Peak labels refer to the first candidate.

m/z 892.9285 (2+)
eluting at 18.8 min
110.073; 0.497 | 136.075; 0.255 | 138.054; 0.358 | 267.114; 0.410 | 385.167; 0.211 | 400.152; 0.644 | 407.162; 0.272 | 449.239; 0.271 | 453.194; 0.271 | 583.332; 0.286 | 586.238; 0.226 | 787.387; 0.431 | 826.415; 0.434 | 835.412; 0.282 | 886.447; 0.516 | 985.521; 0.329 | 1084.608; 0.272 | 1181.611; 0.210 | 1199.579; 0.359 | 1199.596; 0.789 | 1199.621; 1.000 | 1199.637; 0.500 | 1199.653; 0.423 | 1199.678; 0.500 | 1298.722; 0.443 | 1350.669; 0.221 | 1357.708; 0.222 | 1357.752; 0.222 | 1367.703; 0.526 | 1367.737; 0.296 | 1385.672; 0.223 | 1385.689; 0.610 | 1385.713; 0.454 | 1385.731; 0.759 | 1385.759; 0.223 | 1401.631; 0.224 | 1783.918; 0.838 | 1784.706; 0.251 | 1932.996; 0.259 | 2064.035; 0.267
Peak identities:
y3 +HED: 400.152
y5 +VS: 586.238
b5: 583.332
b7 +TC: 787.387
b8 +V: 886.447
b9 +V: 985.521
b10 +V: 1084.608
b11 +D: 1199.621
b12 +V: 1298.722
b13 +S: 1385.713
b15++ +HE: 826.415
b11-H2O: 1181.611
b13-H2O: 1367.703
imm. H: 110.073
Leading candidate: RTPEVTCVVVDVSHED (prob. 99%)
PTMs: none; Molecular formula: C74H121N21O28S; Explained intensity: 40%; Backbone bonds with an ion: 9 of 15; Measured neutral mass: 1783.842 Da; Residues whose order the peaks leave open: R1-V5, T6-C7, H14-E15

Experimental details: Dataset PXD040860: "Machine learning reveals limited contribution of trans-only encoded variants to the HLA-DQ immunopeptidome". Material from Homo sapiens was analysed. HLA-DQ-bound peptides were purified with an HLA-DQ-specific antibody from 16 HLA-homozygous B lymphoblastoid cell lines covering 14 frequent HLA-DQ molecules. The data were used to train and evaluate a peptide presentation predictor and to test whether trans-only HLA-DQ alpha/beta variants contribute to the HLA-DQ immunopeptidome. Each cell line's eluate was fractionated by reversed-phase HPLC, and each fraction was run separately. Which protease was used? None; the peptides were measured undigested. The measurements were made on TripleTOF 5600.